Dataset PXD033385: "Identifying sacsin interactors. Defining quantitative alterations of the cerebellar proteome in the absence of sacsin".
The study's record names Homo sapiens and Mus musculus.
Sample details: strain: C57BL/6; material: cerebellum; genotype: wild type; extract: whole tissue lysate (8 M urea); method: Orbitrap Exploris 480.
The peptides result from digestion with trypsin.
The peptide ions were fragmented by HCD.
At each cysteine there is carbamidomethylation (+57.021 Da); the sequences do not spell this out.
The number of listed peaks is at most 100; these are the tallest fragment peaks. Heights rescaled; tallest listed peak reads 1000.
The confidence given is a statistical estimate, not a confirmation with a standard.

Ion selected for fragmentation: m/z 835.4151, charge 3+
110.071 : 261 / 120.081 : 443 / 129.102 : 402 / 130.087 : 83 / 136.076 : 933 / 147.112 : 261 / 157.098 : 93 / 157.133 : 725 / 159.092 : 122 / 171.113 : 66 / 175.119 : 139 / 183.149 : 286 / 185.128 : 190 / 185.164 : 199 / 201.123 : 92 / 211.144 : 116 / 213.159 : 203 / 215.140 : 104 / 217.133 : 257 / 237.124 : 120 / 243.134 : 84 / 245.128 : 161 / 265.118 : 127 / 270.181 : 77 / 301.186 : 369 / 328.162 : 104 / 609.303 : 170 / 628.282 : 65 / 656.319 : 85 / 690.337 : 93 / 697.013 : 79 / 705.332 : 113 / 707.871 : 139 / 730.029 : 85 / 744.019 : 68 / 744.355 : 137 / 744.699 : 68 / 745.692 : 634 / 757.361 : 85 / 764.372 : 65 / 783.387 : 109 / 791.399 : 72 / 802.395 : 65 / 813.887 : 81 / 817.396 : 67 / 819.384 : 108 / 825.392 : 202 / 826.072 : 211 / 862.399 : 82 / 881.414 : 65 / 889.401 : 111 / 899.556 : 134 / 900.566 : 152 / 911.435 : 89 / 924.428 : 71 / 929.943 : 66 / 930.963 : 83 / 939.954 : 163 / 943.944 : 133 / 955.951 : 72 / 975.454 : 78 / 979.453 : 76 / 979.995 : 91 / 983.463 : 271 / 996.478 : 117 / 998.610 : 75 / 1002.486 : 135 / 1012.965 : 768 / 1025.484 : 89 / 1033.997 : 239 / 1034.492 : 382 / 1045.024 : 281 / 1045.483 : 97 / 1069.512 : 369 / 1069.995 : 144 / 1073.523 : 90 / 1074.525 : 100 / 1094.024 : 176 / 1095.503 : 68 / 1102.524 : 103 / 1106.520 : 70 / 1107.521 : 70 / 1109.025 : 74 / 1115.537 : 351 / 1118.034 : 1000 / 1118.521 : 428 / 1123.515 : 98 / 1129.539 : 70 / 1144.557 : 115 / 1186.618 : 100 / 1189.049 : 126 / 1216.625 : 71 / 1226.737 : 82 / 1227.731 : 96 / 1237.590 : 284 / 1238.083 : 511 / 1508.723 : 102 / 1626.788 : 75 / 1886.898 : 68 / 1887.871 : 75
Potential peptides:
1) GVIPLGGCLVEAREEPSMPYAMK - highly likely
Molecular formula: C109H178N28O33S3
Calculated monoisotopic mass: 2503.2273 Da
Precursor error: -1.5 ppm
Protein match: Pleckstrin homology domain-containing family D member 1 (Plekhd1, B2RPU2)
Order taken from the database: G1-V2, C8-L9, V10-E11, A12-E15, P16-M18, P19-M22
Marked peaks:
  147.11 y1+
  609.30 y5+
  924.43 y8+
  705.33 y12++
  819.38 y14++
  955.95 y16++
  1012.97 y18++
  1069.51 y19++
  1118.03 y20++
  745.69 y20+++
  783.39 y21+++
  157.10 b2+
  270.18 b3+
  130.09 y1-NH3+
  975.45 y17-H2O++
  1109.03 y20-H2O++
  939.95 b18-NH3++
  129.10 a2+
  136.08 Y immonium